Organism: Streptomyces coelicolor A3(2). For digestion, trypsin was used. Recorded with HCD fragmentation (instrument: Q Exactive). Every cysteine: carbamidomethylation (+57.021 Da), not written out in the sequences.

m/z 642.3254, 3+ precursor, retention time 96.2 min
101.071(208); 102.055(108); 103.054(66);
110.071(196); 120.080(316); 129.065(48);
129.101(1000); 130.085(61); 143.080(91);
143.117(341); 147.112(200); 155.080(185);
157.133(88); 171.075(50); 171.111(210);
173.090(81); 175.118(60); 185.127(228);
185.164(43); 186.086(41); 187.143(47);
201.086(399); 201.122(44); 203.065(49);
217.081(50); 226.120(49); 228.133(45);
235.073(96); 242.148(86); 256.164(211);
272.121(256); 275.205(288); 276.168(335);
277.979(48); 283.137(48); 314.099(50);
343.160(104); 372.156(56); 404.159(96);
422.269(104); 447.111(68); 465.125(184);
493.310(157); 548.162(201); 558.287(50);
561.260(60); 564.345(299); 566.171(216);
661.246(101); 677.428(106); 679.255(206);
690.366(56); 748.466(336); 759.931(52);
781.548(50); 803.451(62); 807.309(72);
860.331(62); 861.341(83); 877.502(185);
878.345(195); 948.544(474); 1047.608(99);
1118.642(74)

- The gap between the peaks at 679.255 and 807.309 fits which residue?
  The distance between the peaks is 128.054, which fits the residue mass of glutamine (Q), 128.059.

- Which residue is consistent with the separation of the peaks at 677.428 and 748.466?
  A residue mass of 71.037, that of alanine (A), matches the observed gap of 71.038.

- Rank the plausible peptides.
  M[+15.9949]SDDTLQAVAEAIAAFKK (confidence 0.99)

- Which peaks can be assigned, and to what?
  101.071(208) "immonium Q"; 102.055(108) "immonium E"; 103.054(66) "?";
110.071(196) "?"; 120.080(316) "immonium F"; 129.065(48) "?";
129.101(1000) "y1-H2O"; 130.085(61) "y1-NH3"; 143.080(91) "internal AA";
143.117(341) "internal AV-CO"; 147.112(200) "y1"; 155.080(185) "?";
157.133(88) "internal AI-CO"; 171.075(50) "b2-CH4SO"; 171.111(210) "internal AV";
173.090(81) "internal AE-CO"; 175.118(60) "?"; 185.127(228) "internal AI";
185.164(43) "?"; 186.086(41) "?"; 187.143(47) "?";
201.086(399) "internal AE"; 201.122(44) "?"; 203.065(49) "internal SD";
217.081(50) "internal DT"; 226.120(49) "?"; 228.133(45) "?";
235.073(96) "b2"; 242.148(86) "internal LQ"; 256.164(211) "internal AIA";
272.121(256) "internal AEA"; 275.205(288) "y2"; 276.168(335) "internal FK";
277.979(48) "?"; 283.137(48) "?"; 314.099(50) "?";
343.160(104) "?"; 372.156(56) "?"; 404.159(96) "?";
422.269(104) "y3"; 447.111(68) "b4-H2O"; 465.125(184) "b4";
493.310(157) "y4"; 548.162(201) "b5-H2O"; 558.287(50) "?";
561.260(60) "?"; 564.345(299) "y5"; 566.171(216) "b5";
661.246(101) "b6-H2O"; 677.428(106) "y6"; 679.255(206) "b6";
690.366(56) "?"; 748.466(336) "y7"; 759.931(52) "?";
781.548(50) "?"; 803.451(62) "?"; 807.309(72) "b7";
860.331(62) "b8-H2O"; 861.341(83) "?"; 877.502(185) "y8";
878.345(195) "b8"; 948.544(474) "y9"; 1047.608(99) "y10";
1118.642(74) "y11"